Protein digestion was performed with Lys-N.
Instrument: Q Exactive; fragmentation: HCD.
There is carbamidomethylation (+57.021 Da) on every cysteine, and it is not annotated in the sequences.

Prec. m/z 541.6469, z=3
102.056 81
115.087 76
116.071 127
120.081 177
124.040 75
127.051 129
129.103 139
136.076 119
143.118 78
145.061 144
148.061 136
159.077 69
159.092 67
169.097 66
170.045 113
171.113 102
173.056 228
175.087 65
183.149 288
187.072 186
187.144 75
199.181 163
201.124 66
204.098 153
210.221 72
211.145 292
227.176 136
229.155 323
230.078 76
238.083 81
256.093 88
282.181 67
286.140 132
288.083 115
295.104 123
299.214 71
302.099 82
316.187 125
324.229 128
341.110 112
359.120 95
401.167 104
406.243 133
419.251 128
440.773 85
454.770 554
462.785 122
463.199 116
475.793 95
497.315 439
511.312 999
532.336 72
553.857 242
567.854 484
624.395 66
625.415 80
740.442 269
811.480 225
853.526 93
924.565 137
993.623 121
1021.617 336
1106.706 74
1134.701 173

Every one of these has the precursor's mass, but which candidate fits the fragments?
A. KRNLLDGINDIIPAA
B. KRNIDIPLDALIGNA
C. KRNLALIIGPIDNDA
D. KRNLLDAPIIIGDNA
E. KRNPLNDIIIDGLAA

Answer: D, KRNLLDAPIIIGDNA. b and y ion matches: 2 for A, 4 for B, 0 for C, 11 for D and 0 for E.

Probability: 99%
Peak identities: 187.07 -> y2-17; 204.10 -> y2; 282.18 -> internal-API; 286.14 -> internal-IGD; 302.10 -> y3-17; 324.23 -> internal-PII; 359.12 -> y4-17; 406.24 -> b7^2; 454.77 -> b8^2; 511.31 -> b9^2; 567.85 -> b10^2; 624.40 -> b11^2; 625.42 -> b5; 740.44 -> b6; 811.48 -> b7; 993.62 -> a9; 1021.62 -> b9; 1106.71 -> a10; 1134.70 -> b10